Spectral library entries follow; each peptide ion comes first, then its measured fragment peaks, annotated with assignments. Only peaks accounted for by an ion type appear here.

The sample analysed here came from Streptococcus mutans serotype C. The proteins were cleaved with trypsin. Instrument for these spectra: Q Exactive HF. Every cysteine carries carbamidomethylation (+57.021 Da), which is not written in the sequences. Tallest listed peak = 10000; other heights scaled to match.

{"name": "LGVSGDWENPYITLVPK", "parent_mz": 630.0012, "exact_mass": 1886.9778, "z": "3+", "ions": [[244.165, 10000, "y2"], [136.075, 7935, "imm. Y"], [159.092, 3467, "imm. W"], [670.446, 3171, "y6"], [930.557, 2981, "y8"], [958.417, 2354, "b9"], [588.341, 2335, "int. PYITL"], [171.113, 2201, "b2"], [147.113, 1251, "y1"], [557.363, 1191, "y5"], [687.409, 1118, "int. PYITLV"], [343.233, 1025, "y3"], [374.207, 961, "int. PYI"], [529.251, 881, "b6"], [226.155, 773, "y2-H2O"], [270.182, 734, "b3"]]}
Conf.: very high

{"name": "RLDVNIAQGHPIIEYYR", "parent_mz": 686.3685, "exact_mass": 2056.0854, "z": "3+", "ions": [[953.507, 10000, "y7"], [967.529, 4717, "b9"], [743.370, 2111, "y5"], [598.329, 1685, "b5"], [782.450, 1594, "b7"], [910.508, 1490, "b8"], [1104.590, 1212, "b10"], [711.414, 1177, "b6"], [167.092, 1174, "int. GH-CO"], [183.149, 1154, "int. PI-CO"], [856.454, 1000, "y6"], [939.535, 994, "a9"], [501.244, 862, "y3"], [1147.590, 798, "y9"], [385.217, 762, "b3"], [630.287, 754, "y4"], [1076.592, 646, "a10"], [211.143, 616, "int. PI"], [683.420, 610, "a6"], [175.118, 599, "y1"], [552.797, 598, "b10 2+"], [950.505, 461, "b9-NH3"], [882.510, 452, "a8"], [484.285, 411, "b4"], [477.257, 406, "y7 2+"], [754.455, 399, "a7"], [1090.571, 361, "y8"], [1275.645, 353, "y10"], [453.268, 336, "int. PIIE"], [936.485, 331, "y7-NH3"], [536.782, 279, "y8-H2O 2+"], [195.088, 267, "int. GH"], [391.727, 263, "b7 2+"], [356.211, 258, "b6 2+"], [1346.679, 247, "y11"], [778.930, 234, "b14 2+"], [321.154, 233, "y2-NH3"], [680.689, 222, "prec-NH3 3+"], [657.867, 221, "b12 2+"], [601.326, 205, "b11 2+"], [765.423, 196, "b7-NH3"], [324.227, 191, "int. PII"], [893.486, 185, "b8-NH3"], [616.333, 184, "int. PIIEY"], [158.092, 183, "y1-NH3"], [1087.558, 177, "b10-NH3"], [338.181, 165, "y2"], [200.103, 152, "int. AQ"]]}
Conf.: very high